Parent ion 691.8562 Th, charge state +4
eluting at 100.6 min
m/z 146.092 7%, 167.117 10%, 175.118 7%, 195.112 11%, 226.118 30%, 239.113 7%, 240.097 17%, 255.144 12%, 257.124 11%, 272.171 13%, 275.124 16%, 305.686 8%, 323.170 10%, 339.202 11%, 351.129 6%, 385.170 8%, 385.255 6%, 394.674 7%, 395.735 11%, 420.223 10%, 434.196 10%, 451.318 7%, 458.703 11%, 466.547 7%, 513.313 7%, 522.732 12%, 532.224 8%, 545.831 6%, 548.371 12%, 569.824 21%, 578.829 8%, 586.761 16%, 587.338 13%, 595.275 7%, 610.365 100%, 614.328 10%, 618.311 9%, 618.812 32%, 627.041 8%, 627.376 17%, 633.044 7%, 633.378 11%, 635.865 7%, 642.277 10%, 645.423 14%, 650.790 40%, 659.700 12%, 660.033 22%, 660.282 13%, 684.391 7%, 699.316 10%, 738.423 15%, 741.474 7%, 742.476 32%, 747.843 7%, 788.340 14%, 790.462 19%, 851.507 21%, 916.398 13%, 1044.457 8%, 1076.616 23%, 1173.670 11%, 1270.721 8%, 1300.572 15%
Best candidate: HHQEQQQQQQPPPPPQLQPQLPR (very high, 99%)
PTMs: none; Formula: C120H186N40O36; Calculated monoisotopic mass: 2763.3953 Da; Error: +0.1 ppm; Matched intensity: 67%; Cleavages seen: 19 of 22; Protein: PH domain leucine-rich repeat-containing protein phosphatase 1 (PHLPP1, O60346); Protein positions: 1680-1702; Species: Homo sapiens; Neutral mass: 2763.396 Da
Assignments: 610.365 [y5]; 650.790 [b10(2+)]; 226.118 [QP internal]; 1076.616 [y9]; 851.507 [y7]; 275.124 [b2]; 586.761 [b9(2+)]; 738.423 [y6]; 1300.572 [b10]; 788.340 [b6]; 587.338 [y10(2+)]; 272.171 [y2]; 916.398 [b7]; 660.282 [b5]; 522.732 [b8(2+)]; 255.144 [y2-NH3]; 257.124 [QQ internal]; 458.703 [b7(2+)]; 339.202 [PQL internal]; 195.112 [PP internal]; 1173.670 [y10]; 420.223 [QPPP internal]; 323.170 [QPP internal]; 167.117 [PP-CO internal]; 699.316 [b11(2+)]; 614.328 [PPPPPQ internal]; 434.196 [b10(3+)]; 642.277 [b5-H2O]; 1044.457 [b8]; 305.686 [y5(2+)]; 532.224 [b4]; 578.829 [y10-NH3(2+)]; 1270.721 [y11]; 385.170 [b3-H2O]; 466.547 [b11(3+)]; 394.674 [b6(2+)]; 635.865 [y11(2+)]; 747.843 [b12(2+)]; 175.118 [y1]; 513.313 [y4]; 684.391 [y12(2+)]; 385.255 [y3]

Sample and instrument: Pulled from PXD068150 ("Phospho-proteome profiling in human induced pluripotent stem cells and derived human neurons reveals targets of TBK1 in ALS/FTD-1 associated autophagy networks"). Sample from Homo sapiens. For digestion, trypsin was used. Acquired with HCD fragmentation.